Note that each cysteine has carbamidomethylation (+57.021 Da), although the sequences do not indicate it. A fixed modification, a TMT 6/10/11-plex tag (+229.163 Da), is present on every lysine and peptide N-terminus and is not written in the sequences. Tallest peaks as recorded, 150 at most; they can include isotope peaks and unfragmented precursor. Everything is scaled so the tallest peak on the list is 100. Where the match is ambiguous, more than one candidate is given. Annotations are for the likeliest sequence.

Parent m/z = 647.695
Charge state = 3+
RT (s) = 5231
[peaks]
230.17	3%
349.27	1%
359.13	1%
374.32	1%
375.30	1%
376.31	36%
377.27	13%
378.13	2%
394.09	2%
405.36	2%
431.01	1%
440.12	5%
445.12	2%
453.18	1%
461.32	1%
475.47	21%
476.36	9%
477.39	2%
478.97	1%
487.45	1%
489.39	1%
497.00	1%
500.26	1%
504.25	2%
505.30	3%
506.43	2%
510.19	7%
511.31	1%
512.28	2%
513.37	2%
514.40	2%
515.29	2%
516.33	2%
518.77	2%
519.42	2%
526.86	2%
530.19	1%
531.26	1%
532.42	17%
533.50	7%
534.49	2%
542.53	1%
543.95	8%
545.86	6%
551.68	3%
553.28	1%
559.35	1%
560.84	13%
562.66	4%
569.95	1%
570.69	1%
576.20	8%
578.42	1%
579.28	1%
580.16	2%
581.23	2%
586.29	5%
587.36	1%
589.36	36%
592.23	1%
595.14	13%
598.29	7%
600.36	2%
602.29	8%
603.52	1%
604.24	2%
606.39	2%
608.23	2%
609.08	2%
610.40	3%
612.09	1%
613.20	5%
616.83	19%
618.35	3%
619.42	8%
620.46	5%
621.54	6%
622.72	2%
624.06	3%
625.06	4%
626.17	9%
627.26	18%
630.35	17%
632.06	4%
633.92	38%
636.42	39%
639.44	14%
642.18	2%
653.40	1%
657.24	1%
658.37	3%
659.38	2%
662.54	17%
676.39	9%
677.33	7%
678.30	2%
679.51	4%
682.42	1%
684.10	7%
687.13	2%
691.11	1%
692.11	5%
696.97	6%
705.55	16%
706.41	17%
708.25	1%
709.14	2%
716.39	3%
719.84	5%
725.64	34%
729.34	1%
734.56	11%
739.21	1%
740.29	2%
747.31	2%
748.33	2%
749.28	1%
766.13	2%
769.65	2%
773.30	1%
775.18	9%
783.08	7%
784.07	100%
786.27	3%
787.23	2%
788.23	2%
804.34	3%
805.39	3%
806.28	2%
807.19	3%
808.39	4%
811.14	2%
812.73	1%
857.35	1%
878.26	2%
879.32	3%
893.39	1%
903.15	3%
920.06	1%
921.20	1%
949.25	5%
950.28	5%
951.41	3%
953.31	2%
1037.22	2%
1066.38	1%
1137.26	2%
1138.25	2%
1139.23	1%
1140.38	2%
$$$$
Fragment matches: 376.31 is y1 +K; 475.47 is y2 +V; 532.42 is y3 +G; 619.42 is y4 +S; 676.39 is y5 +G; 775.18 is y15²⁺; 518.77 is b8²⁺; 705.55 is b13²⁺; 377.27 is y1 M+1; 476.36 is y2 M+1; 533.50 is y3 M+1
Candidate: YSVEVAASTGAGSGVK (confidence 0.99)
Mods: only the fixed ones | Calculated mass: 1940.0621 Da | Explained intensity: 17% | Backbone bonds with an ion: 7 of 15 | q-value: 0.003 | Protein match: Roundabout homolog 1 (ROBO1, Q9Y6N7) | Protein positions: 848-863 | Species: Homo sapiens | Neutral mass: 1940.063 Da | Residues whose order the peaks leave open: S2-S8, T9-A11

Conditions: Species sampled: Homo sapiens. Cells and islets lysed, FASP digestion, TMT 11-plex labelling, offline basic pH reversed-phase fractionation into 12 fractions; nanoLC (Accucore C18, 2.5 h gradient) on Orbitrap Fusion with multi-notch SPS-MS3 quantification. Sample conditions: run type: fraction series; material: hiPSC-derived pancreatic endocrine cells and adult pancreatic islets (mixed in TMT pool); extract: basic pH reversed-phase peptide fraction. Peptides were generated by digestion with trypsin. MS/MS on Orbitrap Fusion, fragmentation by CID. Expect fragment mass errors of up to 0.5 m/z.